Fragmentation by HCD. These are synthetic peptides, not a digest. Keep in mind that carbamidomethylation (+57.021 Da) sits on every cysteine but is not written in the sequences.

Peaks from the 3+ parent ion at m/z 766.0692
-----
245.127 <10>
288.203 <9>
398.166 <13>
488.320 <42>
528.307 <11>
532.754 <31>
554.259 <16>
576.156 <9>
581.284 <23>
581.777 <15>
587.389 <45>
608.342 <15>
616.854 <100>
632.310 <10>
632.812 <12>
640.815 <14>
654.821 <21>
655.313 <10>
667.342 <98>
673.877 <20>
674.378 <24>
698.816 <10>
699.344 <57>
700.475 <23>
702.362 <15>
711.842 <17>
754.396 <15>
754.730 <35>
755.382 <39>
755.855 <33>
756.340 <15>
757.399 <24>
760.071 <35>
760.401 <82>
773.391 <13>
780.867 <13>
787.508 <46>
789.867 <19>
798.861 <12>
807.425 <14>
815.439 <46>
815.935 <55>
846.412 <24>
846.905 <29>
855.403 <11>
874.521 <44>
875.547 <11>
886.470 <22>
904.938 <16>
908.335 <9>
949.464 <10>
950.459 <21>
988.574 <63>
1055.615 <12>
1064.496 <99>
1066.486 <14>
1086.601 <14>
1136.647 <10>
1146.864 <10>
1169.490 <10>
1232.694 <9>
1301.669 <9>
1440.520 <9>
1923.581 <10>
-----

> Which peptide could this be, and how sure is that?
DSTHIIPGENPFNSSLVSLIR
Assignment confidence: firm
Alternative assignments: none

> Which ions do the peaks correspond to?
y2 = 288.203, y4 = 488.320, y5 = 587.389, y6 = 700.475, y7 = 787.508, y8 = 874.521, y9 = 988.574, y11 = 1232.694, y11²⁺ = 616.854, y12²⁺ = 673.877, y15²⁺ = 815.439, b5 = 554.259, b6 = 667.342, b9 = 950.459, b10 = 1064.496, b10²⁺ = 532.754, b11²⁺ = 581.284, b12²⁺ = 654.821, b13²⁺ = 711.842, b15²⁺ = 798.861, b16²⁺ = 855.403, b17²⁺ = 904.938, y11-NH3²⁺ = 608.342, b15-H2O²⁺ = 789.867, b16-H2O²⁺ = 846.412, b16-NH3²⁺ = 846.905, prec-H2O³⁺ = 760.071, prec-NH3³⁺ = 760.401, internal PF = 245.127, internal PGEN = 398.166, y12²⁺ iso1 = 674.378, y15²⁺ iso1 = 815.935

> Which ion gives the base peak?
m/z 616.854 represents y11²⁺, namely the last 11 residues (PFNSSLVSLIR), charge 2+.